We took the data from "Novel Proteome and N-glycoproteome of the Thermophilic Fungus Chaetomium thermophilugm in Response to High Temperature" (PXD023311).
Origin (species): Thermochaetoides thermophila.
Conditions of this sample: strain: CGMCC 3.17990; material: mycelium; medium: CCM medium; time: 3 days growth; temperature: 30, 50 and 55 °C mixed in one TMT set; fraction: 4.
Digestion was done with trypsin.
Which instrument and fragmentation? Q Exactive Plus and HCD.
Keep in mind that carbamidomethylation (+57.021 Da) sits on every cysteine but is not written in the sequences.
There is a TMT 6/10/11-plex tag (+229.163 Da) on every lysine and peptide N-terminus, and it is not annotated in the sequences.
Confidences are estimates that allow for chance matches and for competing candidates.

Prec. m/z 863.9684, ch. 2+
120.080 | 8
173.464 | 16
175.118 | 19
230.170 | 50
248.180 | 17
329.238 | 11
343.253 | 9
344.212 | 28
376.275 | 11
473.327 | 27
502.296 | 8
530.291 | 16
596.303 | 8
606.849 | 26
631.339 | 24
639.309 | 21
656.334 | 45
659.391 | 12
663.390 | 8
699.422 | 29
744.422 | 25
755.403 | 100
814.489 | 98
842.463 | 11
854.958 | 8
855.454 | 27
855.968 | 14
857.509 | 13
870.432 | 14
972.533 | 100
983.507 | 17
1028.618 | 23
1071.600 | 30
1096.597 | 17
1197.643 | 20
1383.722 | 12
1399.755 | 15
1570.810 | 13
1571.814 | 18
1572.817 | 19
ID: NWTIIDVPPGTER, probability 99%
Theoretical neutral mass: 1725.9253 Da
Precursor mass error: -1.8 ppm
Intensity explained: 60%
Bond coverage: 8 of 12
Organism: Chaetomium thermophilum
Identified fragments: y1 (175.118), y6 (656.334), y7 (755.403), y8 (870.432), y9 (983.507), y10 (1096.597), y11 (1197.643), y12 (1383.722), b1 (344.212), b2 (530.291), b3 (631.339), b4 (744.422), b5 (857.509), b6 (972.533), b7 (1071.600), y6-17 (639.309), a2 (502.296), prec-18^2 (854.958), prec-17^2 (855.454), whole tag (230.170)